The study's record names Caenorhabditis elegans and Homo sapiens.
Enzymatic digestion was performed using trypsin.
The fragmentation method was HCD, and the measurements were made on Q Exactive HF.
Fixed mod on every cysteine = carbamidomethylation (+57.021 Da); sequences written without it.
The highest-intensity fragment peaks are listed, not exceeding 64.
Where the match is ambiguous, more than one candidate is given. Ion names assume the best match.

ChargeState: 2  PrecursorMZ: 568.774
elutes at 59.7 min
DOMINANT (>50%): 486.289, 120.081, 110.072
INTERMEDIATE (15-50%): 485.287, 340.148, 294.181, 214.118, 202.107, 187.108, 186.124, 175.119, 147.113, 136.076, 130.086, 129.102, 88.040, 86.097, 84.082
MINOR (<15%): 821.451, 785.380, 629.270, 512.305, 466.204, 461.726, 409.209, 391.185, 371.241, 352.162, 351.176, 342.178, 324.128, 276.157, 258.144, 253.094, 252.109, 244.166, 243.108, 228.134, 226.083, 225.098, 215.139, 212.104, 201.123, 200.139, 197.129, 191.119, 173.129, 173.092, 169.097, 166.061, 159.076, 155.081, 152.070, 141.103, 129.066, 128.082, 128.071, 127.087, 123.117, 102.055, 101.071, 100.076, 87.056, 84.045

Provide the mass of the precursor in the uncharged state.
Computed: 1135.533 Da. Method: (m/z − 1.00728) × 2.

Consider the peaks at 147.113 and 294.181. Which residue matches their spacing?
That is a gap of 147.068, so it matches phenylalanine (F) (residue mass 147.068).

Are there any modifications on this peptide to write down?
No modifications to list.

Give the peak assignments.
  84.082 imm(K-NH3)
  87.056 imm(N)
  88.040 a1
  110.072 imm(H)
  120.081 imm(F)
  129.102 y1-H2O
  130.086 y1-NH3
  136.076 imm(Y)
  147.113 y1
  187.108 a2
  294.181 y2
  351.176 internal-VHN
  352.162 b3
  409.209 y3
  461.726 y7++
  466.204 b4
  785.380 y6

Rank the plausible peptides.
DVHNVYDFK (confident, 99%)